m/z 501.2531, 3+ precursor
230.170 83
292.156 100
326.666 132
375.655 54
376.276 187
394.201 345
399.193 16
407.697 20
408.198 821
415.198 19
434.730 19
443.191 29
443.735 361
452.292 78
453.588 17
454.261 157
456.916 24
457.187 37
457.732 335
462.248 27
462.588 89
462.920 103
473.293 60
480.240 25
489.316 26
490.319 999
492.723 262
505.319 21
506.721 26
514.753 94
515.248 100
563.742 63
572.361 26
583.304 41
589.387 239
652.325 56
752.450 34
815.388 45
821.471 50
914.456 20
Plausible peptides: {"(tmt)-SHES(ph)YVNK(tmt)": "firm"}
PTMs: a TMT 6/10/11-plex tag on the N-terminus, phosphorylation on S4 and a TMT 6/10/11-plex tag on K8; Formula: C57[13C]8H103N14[15N]2O22P; Precursor error: -0.3 ppm; Explained intensity: 70%; Bonds covered: 6 of 7; Protein match: Sodium/hydrogen exchanger (PF3D7_1303500, Q8IET0); Protein positions: 1644-1651; Measured neutral mass: 1500.737 Da
Peak labels: 230.170 [whole tag], 292.156 [b3++], 326.666 [b4-H3PO4++], 375.655 [b4++], 376.276 [y1+], 408.198 [b5-H3PO4++], 454.261 [b2+], 457.187 [b5++], 457.732 [b6-H3PO4++], 473.293 [y2-NH3+], 490.319 [y2+], 506.721 [b6++], 514.753 [b7-H3PO4++], 563.742 [b7++], 572.361 [y3-NH3+], 583.304 [b3+], 589.387 [y3+], 652.325 [b4-H3PO4+], 752.450 [y4+], 815.388 [b5-H3PO4+], 821.471 [y5-H3PO4+], 914.456 [b6-H3PO4+]

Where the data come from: The sample was prepared from Plasmodium falciparum 3D7. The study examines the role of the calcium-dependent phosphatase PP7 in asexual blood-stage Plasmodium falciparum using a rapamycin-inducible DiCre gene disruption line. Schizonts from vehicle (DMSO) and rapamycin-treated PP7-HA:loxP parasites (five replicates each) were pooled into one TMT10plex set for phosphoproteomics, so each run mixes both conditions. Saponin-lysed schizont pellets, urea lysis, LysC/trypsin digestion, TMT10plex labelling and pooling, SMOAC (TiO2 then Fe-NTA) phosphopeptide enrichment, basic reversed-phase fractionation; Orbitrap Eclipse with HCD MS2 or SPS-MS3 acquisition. Sample details: strain: 3D7 DiCre PP7-HA:loxP; material: schizonts (saponin-lysed parasite pellet); medium: RPMI 1640 with Albumax II in human erythrocytes; extract: SMOAC phosphopeptide enrichment, basic reversed-phase fractionation; tmt channels: vehicle (DMSO) vs rapamycin-induced PP7 disruption, 5 each; fraction: fraction 4. Proteins were subjected to digestion with trypsin. MS/MS on Orbitrap Eclipse, fragmentation by CID.